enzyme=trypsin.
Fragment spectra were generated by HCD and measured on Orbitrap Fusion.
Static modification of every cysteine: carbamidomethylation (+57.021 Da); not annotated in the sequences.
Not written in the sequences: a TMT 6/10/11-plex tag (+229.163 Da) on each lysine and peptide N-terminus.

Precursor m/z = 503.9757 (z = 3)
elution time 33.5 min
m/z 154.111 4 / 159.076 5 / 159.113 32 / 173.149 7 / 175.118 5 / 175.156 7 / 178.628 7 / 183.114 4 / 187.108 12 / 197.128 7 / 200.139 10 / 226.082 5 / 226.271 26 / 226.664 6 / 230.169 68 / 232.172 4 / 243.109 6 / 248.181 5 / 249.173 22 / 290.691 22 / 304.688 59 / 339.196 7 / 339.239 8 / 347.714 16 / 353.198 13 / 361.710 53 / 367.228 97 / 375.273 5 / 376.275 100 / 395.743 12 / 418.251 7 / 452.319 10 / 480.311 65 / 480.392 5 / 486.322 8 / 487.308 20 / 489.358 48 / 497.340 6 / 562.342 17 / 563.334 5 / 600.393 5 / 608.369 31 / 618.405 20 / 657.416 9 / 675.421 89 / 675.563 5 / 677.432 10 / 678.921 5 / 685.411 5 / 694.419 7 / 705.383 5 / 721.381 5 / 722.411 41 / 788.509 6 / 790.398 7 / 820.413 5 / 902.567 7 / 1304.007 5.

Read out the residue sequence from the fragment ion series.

The precursor's neutral mass is 1508.905 Da, given m/z 503.9757 and charge 3+.

In the y series, reading runs from the C-terminus and begins at water plus a proton (19.018):
y1 376.275: +357.257 = K(+229.16)
y2 489.358: +113.083 = L/I
y3 618.405: +129.047 = E
y4 675.421: +57.016 = G
y5 788.509: +113.088 = L/I
Difference between MH+ and the last y ion: 721.40 = a gap of unknown composition

Start at 1.007 (a proton) and follow the b series from the N-terminus:
b1 367.228: +366.221 = H with the terminal +229.16
b2 480.311: +113.083 = L/I
b3 608.369: +128.058 = Q
b4 722.411: +114.042 = N

Sequence matched: HIQNIGEIK (theoretical mass 1508.908 Da). The steps do not tell L from I, so the letters chosen there are not shown by the ladders.

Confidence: confident, 99%
Matched peaks:
intact tag	230.169
int QN	243.109
b3 2+	304.688
b4-NH3 2+	353.198
b4 2+	361.710
b1	367.228
y1	376.275
b5 2+	418.251
a2	452.319
b2	480.311
y2	489.358
y3-H2O	600.393
b3	608.369
y3	618.405
y4-H2O	657.416
y4	675.421
a4	694.419
b4-NH3	705.383
b4	722.411
y5	788.509